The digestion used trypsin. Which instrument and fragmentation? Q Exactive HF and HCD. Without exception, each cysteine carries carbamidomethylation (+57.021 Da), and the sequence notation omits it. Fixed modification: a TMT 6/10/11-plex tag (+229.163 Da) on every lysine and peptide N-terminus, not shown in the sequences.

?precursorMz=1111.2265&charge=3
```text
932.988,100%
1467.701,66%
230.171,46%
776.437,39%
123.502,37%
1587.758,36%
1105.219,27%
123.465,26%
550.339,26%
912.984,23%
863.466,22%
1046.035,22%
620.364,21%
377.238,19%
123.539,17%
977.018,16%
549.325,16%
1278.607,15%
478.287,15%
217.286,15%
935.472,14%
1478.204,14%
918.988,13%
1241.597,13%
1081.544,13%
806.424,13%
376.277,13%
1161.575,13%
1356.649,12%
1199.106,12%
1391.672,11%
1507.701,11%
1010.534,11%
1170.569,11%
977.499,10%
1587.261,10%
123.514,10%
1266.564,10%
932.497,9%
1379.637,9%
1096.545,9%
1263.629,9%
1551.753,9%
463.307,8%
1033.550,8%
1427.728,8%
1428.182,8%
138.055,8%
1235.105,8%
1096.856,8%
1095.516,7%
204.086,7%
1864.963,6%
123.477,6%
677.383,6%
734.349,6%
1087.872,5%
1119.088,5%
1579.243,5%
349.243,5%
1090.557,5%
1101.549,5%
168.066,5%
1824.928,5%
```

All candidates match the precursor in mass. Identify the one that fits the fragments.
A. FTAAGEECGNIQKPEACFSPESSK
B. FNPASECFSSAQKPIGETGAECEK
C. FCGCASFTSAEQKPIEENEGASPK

Answer: A

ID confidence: firm
Assigned peaks: 230.171 (whole tag), 349.243 (a1), 376.277 (y1), 377.238 (b1), 463.307 (y2), 478.287 (b2), 549.325 (b3), 550.339 (y3), 620.364 (b4), 677.383 (b5), 734.349 (y11 2+), 776.437 (y5), 806.424 (b6), 863.466 (y6), 912.984 (y12 2+), 932.988 (b13 2+), 935.472 (b7), 977.018 (y13 2+), 1010.534 (y7), 1033.550 (y14 2+), 1046.035 (b15 2+), 1081.544 (b16 2+), 1090.557 (y15 2+), 1095.516 (b8), 1105.219 (p-H2O 3+), 1119.088 (y16 2+), 1161.575 (b17 2+), 1170.569 (y8), 1199.106 (y17 2+), 1235.105 (b18 2+), 1241.597 (y9), 1263.629 (y18 2+), 1266.564 (b10), 1278.607 (b19 2+), 1356.649 (y20 2+), 1379.637 (b11), 1391.672 (b21 2+), 1467.701 (y11), 1478.204 (y23 2+), 1507.701 (b12), 1824.928 (y12), 1864.963 (b13)